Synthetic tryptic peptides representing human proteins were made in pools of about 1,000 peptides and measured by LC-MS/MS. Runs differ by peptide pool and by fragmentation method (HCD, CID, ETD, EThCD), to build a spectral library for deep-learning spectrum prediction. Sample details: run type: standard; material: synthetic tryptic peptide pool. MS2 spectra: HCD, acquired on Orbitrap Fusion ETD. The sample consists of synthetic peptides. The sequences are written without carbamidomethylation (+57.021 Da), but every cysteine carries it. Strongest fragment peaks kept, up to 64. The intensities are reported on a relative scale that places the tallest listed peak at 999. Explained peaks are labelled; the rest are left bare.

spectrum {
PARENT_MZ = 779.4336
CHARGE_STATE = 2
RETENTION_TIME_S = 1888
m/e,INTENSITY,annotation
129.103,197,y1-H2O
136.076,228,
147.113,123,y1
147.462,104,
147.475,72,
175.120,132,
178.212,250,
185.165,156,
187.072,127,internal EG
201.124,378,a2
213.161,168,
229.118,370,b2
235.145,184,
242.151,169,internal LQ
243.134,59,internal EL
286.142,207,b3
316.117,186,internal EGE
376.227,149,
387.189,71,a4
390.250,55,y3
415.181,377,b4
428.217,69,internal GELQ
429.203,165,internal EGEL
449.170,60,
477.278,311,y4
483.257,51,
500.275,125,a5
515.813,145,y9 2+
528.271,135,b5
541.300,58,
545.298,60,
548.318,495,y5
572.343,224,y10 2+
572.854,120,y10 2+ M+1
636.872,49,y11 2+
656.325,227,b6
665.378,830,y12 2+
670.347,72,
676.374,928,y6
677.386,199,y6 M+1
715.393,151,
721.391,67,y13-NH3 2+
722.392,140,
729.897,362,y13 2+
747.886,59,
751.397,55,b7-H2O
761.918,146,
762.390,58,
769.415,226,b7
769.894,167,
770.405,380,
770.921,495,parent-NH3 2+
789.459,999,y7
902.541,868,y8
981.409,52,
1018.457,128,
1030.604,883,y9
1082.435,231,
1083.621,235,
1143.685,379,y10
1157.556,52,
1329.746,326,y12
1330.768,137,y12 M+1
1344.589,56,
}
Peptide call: VEGELQLIQASSRK 99%
Modifications: none | Chemical formula: C66H116N20O23 | Calculated monoisotopic mass: 1556.8522 Da | Mass error: +0.3 ppm | Matched intensity: 76% | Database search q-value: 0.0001 | Neutral mass: 1556.853 Da